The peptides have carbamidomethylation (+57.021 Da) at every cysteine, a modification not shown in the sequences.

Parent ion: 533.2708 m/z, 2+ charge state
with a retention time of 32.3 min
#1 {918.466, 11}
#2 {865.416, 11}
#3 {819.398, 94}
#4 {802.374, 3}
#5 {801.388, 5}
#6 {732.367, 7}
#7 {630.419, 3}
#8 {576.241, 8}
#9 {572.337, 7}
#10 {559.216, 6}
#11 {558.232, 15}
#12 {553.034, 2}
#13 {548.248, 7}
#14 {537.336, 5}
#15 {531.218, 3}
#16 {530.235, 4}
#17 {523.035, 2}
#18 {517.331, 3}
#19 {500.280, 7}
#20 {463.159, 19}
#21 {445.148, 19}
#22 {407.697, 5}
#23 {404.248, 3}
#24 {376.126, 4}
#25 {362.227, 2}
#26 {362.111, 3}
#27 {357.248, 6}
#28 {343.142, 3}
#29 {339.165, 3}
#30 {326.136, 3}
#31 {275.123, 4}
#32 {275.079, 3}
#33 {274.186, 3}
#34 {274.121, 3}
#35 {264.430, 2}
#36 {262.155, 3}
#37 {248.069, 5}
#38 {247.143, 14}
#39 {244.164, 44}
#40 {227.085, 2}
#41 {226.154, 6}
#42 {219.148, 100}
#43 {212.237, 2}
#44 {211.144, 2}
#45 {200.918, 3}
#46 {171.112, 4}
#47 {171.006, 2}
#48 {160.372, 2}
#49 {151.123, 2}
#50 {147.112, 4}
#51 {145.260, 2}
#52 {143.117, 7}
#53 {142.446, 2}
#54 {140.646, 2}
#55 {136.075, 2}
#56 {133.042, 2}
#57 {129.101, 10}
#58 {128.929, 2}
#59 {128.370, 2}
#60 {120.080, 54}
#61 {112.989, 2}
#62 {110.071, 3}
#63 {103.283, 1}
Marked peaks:
y1 +K	147.112
y2 +P	244.164
y3 +L	357.248
y5 +NT	572.337
y6 +C	732.367
y7 +S	819.398
y8 +V	918.466
b2 +FV	247.143
y1-H2O	129.101
y2-H2O	226.154
y7-H2O	801.388
y7-NH3	802.374
a2	219.148
internal LP	211.144
internal SC	248.069
internal CN	275.079
internal SCN	362.111
internal CNT	376.126
internal SCNT	463.159
F immonium	120.080
C(cam) immonium	133.042
Proposed sequence: FVSCNTLPK
Confidence in the match: 99%
Monoisotopic mass: 1064.5325 Da; Share of listed intensity explained: 70%; Cleavages seen: 7 of 8; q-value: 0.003; Protein: Myeloperoxidase (Mpo, P11247); Location: 701-709; Organism: Mus musculus; Observed mass: 1064.527 Da; Specificity: one end was not made by the enzyme; Stretches of unproven order: N5-T6

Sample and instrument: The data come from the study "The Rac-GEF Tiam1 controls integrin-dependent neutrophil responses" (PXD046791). The sample analysed here came from Mus musculus. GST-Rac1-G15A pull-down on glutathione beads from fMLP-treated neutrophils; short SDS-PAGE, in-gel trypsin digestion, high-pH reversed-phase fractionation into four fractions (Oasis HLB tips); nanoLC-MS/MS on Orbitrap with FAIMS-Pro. Sample conditions: material: neutrophils; treatment: fMLP; bait GST-Rac1-G15A; extract: GST-Rac1-G15A pull-down, high-pH reversed-phase fractions. Digest: trypsin. Measured on Orbitrap Fusion Lumos (HCD).